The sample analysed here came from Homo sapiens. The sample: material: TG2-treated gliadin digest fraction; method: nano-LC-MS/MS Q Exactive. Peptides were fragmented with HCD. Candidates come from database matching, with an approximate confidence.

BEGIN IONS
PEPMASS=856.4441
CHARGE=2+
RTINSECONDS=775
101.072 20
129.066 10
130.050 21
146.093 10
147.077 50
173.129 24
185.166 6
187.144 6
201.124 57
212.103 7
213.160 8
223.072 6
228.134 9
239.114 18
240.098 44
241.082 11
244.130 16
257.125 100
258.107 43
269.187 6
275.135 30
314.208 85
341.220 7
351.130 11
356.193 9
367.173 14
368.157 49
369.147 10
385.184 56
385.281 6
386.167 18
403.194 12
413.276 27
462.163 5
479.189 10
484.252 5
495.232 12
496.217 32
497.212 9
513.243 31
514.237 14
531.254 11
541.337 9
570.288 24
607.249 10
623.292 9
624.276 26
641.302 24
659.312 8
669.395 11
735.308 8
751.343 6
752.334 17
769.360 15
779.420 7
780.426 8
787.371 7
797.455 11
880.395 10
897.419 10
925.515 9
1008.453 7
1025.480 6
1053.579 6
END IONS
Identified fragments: 147.077 is y_1 | 275.135 is y_2 | 403.194 is y_3 | 531.254 is y_4 | 659.312 is y_5 | 787.371 is y_6 | 201.124 is b_2 | 314.208 is b_3 | 925.515 is b_8 | 1053.579 is b_9 | 129.066 is y_1-H2O | 130.050 is y_1-NH3 | 257.125 is y_2-H2O | 258.107 is y_2-NH3 | 385.184 is y_3-H2O | 386.167 is y_3-NH3 | 513.243 is y_4-H2O | 173.129 is a_2 | 101.072 is imm(Q)
Candidates, best first:
1. ISLRQAQQQQQQQQ: 0.90
Chemical formula: C69H118N26O25
Calculated mass: 1710.8761 Da
Precursor error: -1.5 ppm